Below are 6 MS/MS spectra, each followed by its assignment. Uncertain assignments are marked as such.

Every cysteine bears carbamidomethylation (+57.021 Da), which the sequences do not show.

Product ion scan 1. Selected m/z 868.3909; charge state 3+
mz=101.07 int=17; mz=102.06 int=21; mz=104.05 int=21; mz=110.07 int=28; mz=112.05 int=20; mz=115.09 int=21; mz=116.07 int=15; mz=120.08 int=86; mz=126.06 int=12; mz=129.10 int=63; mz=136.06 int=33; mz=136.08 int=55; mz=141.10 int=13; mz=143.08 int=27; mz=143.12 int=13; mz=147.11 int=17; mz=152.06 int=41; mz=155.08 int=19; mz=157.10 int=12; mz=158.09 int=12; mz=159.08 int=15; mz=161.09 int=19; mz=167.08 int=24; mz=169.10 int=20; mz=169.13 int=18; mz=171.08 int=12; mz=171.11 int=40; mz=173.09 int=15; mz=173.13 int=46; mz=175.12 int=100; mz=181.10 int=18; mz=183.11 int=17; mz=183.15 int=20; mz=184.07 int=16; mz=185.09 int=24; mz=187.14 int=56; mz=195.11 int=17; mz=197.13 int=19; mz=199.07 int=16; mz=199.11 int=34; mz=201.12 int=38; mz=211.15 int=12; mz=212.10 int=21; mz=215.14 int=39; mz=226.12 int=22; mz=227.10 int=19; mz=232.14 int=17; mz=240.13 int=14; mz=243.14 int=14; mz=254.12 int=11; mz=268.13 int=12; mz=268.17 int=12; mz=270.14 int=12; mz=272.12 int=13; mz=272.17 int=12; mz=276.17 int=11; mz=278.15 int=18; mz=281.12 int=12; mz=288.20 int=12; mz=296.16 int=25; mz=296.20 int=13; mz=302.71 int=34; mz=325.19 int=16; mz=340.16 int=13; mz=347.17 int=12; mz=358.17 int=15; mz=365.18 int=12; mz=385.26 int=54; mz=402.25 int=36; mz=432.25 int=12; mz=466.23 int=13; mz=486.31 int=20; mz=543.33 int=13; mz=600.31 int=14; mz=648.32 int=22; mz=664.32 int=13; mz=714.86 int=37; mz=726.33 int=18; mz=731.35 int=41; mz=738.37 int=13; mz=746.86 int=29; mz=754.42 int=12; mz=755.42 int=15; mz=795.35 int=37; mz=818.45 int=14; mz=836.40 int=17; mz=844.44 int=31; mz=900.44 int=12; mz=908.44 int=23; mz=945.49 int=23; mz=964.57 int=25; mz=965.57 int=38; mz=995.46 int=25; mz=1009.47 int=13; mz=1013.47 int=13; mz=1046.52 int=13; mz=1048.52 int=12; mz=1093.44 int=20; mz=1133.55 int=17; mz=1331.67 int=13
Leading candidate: SIS[Phospho]PSHTGYTPPTSTTLM[Oxidation]MDNLR
Confidence: 40%
Other contenders: SIS[Phospho]PSHTGYTPPTSTTLMM[Oxidation]DNLR 20%; SISPS[Phospho]HTGYTPPTSTTLM[Oxidation]MDNLR 10%; SISPSHT[Phospho]GYTPPTSTTLM[Oxidation]MDNLR 5%
Assigned peaks, assuming the first: {"y1+": 175.12, "Y immonium": 136.08, "a2+": 173.13, "b2+": 201.12, "y13-CH4SO++": 714.86, "y6+": 795.35, "y3+": 402.25, "y7-CH4SO+": 844.44, "y13++": 746.86, "H immonium": 110.07, "internal TPP": 296.16, "y8-CH4SO+": 945.49, "y7+": 908.44, "y5+": 648.32, "M immonium": 104.05, "b10-H2O+": 1093.44, "internal TPP-H2O": 278.15, "b2-H2O+": 183.11, "b10-H3PO4+": 1013.47, "y12-CH4SO+": 1331.67, "y1-NH3+": 158.09, "y2+": 288.20, "b3-H3PO4+": 270.14}

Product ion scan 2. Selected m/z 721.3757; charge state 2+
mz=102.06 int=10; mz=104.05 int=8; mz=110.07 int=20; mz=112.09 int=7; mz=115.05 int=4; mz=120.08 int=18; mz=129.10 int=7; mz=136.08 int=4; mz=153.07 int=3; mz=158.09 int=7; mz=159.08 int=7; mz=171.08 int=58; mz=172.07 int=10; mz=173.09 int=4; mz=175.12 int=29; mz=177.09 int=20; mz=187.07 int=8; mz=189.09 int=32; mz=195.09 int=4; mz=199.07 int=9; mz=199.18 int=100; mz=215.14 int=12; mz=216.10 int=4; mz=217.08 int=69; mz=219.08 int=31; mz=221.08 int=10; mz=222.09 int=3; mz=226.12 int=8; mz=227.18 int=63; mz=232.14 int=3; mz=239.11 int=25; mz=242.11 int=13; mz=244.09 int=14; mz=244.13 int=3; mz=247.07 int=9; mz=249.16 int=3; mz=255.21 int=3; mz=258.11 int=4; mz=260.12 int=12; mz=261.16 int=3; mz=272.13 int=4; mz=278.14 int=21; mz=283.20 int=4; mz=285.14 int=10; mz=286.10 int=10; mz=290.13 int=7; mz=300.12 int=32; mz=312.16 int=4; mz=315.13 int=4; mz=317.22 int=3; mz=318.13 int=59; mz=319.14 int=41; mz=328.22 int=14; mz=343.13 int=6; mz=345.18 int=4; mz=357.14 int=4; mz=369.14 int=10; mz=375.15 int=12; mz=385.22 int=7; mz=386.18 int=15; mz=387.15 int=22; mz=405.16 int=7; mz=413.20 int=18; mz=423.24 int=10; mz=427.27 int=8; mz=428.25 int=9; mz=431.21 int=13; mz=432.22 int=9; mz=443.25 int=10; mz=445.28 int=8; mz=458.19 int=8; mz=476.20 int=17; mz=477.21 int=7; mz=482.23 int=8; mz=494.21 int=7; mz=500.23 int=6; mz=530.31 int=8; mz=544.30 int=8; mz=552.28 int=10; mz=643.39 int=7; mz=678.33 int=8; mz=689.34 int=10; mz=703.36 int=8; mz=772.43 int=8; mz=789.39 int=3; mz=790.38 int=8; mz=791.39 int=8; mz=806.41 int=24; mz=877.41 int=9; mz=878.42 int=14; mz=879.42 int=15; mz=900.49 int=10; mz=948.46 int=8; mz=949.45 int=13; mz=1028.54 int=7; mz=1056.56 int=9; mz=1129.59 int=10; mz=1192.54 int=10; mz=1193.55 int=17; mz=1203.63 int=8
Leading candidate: THFHIPYRENK
Confidence: 90%
Other contenders: none close
Mods: none | Error: +7.4 ppm | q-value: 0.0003 | Protein match: non-specific serine/threonine protein kinase (ck-1a, V5IQ40) | Residues the ladder does not order: T1-H2, H4-I5, P6-E9, N10-K11
Assigned peaks: {"b2+": 239.11, "y6+": 806.41, "H immonium": 110.07, "F immonium": 120.08, "b3+": 386.18, "b7-H2O+ iso1": 879.42, "b7-H2O+": 878.42, "E immonium": 102.06, "y8+": 1056.56, "y9+": 1203.63, "y1-H2O+": 129.10, "R-NH3 immonium": 112.09, "Y immonium": 136.08, "y6-NH3+": 789.39, "y2+": 261.16, "y2-NH3+": 244.13}

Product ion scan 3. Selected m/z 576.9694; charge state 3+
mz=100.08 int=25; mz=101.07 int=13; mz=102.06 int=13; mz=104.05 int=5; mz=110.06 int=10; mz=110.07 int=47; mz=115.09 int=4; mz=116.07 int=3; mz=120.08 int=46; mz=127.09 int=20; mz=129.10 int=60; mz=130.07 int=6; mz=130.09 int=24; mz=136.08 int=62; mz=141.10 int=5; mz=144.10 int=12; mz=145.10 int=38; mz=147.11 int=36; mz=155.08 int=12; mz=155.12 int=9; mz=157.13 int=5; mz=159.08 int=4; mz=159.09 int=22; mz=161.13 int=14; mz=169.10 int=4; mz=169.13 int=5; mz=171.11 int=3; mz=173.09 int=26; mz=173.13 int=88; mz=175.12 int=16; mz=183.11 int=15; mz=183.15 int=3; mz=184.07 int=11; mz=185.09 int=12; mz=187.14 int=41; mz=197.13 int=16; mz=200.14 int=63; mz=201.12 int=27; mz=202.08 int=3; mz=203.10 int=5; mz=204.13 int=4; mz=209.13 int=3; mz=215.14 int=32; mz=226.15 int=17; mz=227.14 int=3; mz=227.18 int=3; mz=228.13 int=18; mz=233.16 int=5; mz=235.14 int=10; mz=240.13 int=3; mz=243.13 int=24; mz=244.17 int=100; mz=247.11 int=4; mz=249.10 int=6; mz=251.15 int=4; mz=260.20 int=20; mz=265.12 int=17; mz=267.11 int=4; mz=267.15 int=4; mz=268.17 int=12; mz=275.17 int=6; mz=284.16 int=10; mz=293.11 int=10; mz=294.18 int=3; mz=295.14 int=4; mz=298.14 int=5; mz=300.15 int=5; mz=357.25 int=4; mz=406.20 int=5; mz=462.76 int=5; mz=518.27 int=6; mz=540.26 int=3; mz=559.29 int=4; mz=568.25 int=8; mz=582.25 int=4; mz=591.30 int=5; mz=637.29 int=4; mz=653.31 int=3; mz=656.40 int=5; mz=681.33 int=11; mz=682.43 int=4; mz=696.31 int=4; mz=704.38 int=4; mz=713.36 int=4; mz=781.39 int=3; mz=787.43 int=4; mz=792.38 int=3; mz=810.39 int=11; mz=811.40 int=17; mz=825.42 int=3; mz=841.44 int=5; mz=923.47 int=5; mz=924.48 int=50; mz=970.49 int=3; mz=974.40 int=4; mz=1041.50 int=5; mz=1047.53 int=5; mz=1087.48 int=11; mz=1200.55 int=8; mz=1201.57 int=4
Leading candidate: ATLEYVQHMEGLLPK
Confidence: 99%
Other contenders: none close
Mods: none | Error: -3.0 ppm | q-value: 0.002 | Protein match: Glycerol-3-phosphate phosphatase 1 (pdx-3, Q7SCS3) | Residues the ladder does not order: A1-T2, L3-Q7, E10-L12
Assigned peaks: {"y2+": 244.17, "Y immonium": 136.08, "y1-H2O+": 129.10, "H immonium": 110.07, "a2+": 145.10, "y1+": 147.11, "b2+": 173.09, "y1-NH3+": 130.09, "y2-H2O+": 226.15, "Q immonium": 101.07, "E immonium": 102.06, "b2-H2O+": 155.08, "b3-H2O+": 268.17, "y9-NH3++": 518.27, "internal LEY": 406.20, "y8++": 462.76, "M immonium": 104.05, "y6+": 656.40, "internal EGL": 300.15, "y7+": 787.43, "y12-H2O++": 713.36, "y3+": 357.25, "y2-NH3+": 227.14}

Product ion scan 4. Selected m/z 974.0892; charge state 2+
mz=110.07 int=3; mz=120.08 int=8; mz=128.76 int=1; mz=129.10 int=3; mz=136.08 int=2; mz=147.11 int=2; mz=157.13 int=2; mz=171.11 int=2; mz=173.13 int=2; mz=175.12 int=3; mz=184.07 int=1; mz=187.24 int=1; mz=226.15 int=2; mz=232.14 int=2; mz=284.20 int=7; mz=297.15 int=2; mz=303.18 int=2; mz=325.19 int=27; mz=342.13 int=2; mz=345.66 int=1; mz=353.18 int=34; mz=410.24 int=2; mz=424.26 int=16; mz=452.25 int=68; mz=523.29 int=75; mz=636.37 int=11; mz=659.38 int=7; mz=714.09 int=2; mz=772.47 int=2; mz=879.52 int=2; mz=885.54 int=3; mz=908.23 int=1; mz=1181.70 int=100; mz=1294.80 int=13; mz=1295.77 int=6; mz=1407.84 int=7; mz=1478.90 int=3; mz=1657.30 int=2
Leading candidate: QGAIVALLPAGALLGSLVAGR
Confidence: 90%
Other contenders: none close
Mods: none | Error: -2.0 ppm | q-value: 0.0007 | Protein match: Hexose transporter HXT13 (NCU01633, Q1K4S3) | Residues the ladder does not order: Q1-V5, A6-L7, P9-A12, G15-V18
Assigned peaks: {"y13+": 1181.70, "b6-NH3+": 523.29, "b5-NH3+": 452.25, "b4-NH3+": 353.18, "y14+": 1294.80, "b7-NH3+": 636.37, "y7+": 659.38, "internal AIV": 284.20, "y16+": 1478.90, "y1+": 175.12, "y9+": 885.54, "y8+": 772.47, "y3+": 303.18, "internal PAGAL": 410.24, "y2+": 232.14, "internal PAGA": 297.15, "internal VA": 171.11}

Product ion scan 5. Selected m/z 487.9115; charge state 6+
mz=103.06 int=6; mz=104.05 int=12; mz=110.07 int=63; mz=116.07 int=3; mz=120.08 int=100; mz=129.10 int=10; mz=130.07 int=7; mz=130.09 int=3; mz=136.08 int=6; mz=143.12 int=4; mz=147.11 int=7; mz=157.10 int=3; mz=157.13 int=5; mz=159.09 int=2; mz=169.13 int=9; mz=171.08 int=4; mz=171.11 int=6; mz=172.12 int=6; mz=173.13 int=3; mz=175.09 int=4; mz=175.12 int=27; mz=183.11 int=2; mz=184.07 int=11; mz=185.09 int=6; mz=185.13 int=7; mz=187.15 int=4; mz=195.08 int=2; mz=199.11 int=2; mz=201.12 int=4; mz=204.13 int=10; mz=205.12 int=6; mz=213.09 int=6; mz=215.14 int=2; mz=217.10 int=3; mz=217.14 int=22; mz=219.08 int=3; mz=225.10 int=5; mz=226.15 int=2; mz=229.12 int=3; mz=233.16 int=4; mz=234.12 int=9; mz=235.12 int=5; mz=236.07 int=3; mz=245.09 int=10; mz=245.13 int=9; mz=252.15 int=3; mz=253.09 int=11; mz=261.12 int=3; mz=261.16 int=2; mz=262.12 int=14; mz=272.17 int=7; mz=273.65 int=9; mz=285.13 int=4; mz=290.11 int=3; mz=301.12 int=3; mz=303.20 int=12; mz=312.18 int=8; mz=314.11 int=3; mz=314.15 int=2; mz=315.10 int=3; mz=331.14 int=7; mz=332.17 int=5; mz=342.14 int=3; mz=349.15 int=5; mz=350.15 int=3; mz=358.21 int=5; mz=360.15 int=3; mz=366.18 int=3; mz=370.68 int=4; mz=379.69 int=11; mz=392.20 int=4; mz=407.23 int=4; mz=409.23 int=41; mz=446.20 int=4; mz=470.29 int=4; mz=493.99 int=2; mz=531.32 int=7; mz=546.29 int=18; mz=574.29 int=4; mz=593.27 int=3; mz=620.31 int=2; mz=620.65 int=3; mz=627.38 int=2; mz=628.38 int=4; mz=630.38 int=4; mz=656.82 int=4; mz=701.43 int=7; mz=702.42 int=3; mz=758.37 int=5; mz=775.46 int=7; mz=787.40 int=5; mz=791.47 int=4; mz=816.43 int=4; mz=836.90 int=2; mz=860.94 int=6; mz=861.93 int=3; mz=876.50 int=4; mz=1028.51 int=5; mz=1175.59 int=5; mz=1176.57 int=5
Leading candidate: NFSPFLMLDHFTIRPGSGFPDHPHR
Confidence: 90%
Other contenders: none close
Mods: none | Error: +2.4 ppm | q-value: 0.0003 | Protein match: Pirin (mig-8, Q7RX22) | Residues the ladder does not order: N1-F2, L6-H10, T12-F19, P20-D21
Assigned peaks: {"F immonium": 120.08, "H immonium": 110.07, "y3+": 409.23, "y1+": 175.12, "internal PF-CO": 217.14, "y4+": 546.29, "b2+": 262.12, "M immonium": 104.05, "internal DH": 253.09, "y6++": 379.69, "b2-NH3+": 245.09, "a2+": 234.12, "y4++": 273.65, "internal PF": 245.13, "y2+": 312.18, "b3-H2O+": 331.14, "y3++": 205.12, "y15++": 860.94, "internal SP": 185.09, "internal PD": 213.09, "internal PFL": 358.21, "internal HP": 235.12, "y14++": 787.40, "y6+": 758.37, "internal DH-CO": 225.10, "b3+": 349.15, "b4+": 446.20, "internal FL-CO": 233.16, "y6-H2O++": 370.68, "internal HF": 285.13, "internal TI-CO": 187.15, "internal LD-CO": 201.12, "y15+++": 574.29, "y3-NH3+": 392.20, "internal PDH": 350.15, "internal SP-CO": 157.10, "internal LD": 229.12, "internal FPD": 360.15, "internal LDH": 366.18, "b5+": 593.27, "internal TI": 215.14, "internal FL": 261.16}

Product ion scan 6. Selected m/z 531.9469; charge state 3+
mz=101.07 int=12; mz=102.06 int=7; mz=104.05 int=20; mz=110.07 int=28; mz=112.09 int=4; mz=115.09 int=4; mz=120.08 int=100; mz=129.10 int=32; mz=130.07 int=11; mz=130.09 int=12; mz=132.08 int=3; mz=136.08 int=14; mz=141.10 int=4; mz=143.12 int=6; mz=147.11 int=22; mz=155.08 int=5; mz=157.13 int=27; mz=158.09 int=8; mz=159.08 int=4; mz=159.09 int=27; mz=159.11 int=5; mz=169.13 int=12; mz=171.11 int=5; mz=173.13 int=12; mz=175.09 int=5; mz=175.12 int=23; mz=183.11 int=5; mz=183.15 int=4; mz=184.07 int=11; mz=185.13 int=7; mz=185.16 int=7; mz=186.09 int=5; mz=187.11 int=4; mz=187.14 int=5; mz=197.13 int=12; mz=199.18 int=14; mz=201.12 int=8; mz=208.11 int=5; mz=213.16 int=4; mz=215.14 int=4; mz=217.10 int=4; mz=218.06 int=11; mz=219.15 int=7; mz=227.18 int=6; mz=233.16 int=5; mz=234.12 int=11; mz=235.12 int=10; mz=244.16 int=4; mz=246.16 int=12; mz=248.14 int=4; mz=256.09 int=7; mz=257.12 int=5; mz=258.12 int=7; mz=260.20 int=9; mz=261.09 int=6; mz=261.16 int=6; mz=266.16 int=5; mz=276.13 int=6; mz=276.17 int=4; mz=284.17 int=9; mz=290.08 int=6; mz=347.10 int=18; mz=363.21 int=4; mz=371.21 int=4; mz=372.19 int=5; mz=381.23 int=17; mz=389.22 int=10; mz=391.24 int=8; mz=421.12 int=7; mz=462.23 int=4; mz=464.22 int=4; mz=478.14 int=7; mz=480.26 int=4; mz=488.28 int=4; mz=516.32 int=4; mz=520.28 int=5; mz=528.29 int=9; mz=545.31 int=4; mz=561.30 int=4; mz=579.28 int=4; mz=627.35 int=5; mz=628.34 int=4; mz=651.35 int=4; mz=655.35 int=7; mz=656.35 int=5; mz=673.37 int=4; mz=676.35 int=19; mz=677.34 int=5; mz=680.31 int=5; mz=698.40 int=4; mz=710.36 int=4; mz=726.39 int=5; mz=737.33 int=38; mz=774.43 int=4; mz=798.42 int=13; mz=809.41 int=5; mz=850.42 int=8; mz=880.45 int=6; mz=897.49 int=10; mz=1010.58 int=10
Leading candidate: QFLVGAGAIGCEMLK
Confidence: 90%
Other contenders: none close
Mods: only the fixed ones | Error: +8.4 ppm | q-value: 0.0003 | Protein match: Ubiquitin-activating enzyme E1 1 (NCU04370, Q7RWR0) | Residues the ladder does not order: Q1-F2, A6-G7
Assigned peaks: {"F immonium": 120.08, "y6+": 737.33, "y1-H2O+": 129.10, "y1+": 147.11, "M immonium": 104.05, "internal GCE": 347.10, "y1-NH3+": 130.09, "a1+": 101.07, "b3+": 389.22, "y2+": 260.20, "y7+": 850.42, "y3+": 391.24, "b2-H2O+": 258.12, "b7-H2O+": 655.35, "internal GCEM": 478.14, "internal CEM": 421.12, "E immonium": 102.06, "b2+": 276.13, "y5+": 680.31, "y4+": 520.28, "b3-NH3+": 372.19, "b8-H2O+": 726.39, "internal GAGA": 257.12, "internal GAG": 186.09, "b7+": 673.37, "b5+": 545.31, "b3-H2O+": 371.21, "a2+": 248.14, "b4+": 488.28}

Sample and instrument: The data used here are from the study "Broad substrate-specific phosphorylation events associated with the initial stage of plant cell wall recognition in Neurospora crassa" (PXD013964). This sample is of Neurospora crassa origin. Protease for the digest: trypsin. These spectra were measured on Q Exactive.